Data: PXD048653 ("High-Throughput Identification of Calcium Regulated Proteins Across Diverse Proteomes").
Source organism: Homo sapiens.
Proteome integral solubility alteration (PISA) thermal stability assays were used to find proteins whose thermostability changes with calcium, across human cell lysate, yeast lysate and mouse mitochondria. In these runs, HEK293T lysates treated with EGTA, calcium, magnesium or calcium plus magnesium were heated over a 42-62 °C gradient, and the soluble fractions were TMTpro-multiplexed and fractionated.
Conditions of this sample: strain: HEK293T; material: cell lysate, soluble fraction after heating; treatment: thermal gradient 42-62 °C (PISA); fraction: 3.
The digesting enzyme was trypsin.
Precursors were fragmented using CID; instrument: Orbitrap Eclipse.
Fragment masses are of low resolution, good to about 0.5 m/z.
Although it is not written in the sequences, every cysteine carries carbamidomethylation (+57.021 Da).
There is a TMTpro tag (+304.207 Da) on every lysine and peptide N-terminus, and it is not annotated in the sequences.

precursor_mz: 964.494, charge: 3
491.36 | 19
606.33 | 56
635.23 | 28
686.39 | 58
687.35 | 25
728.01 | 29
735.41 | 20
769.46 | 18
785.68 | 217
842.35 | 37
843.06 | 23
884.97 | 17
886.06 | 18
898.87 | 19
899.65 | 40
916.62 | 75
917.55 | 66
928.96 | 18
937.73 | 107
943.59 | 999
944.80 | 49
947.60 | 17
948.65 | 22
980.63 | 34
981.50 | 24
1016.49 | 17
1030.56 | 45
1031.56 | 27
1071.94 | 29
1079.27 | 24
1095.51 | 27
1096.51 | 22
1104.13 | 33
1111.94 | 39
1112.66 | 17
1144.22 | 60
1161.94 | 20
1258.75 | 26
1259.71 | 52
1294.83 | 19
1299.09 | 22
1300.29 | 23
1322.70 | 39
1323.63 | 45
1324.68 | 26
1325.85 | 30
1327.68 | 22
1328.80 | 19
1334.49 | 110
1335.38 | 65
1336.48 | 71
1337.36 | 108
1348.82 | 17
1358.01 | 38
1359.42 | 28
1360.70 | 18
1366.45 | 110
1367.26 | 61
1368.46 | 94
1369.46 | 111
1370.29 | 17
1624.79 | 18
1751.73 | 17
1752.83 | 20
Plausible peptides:
  WDETKGEDNIDFM(+15.99)PTILSR | 0.90
Mods: oxidation on M13
Intensity explained: 19%
Bonds covered: 10 of 18
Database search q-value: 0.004
From protein: DNA replication licensing factor MCM5 (MCM5, P33992)
Residues: 495-513
Fragment matches: y6+ (686.39); y8+ (980.63); y9+ (1095.51); y11+ (1322.70); y16++ (1079.27); b2+ (606.33); b3+ (735.41); b6+ (1325.85); b7++ (728.01); b8++ (785.68); b9++ (842.35); b18++ (1359.42); y6+ isotope (687.35); y8+ isotope (981.50); y9+ isotope (1096.51)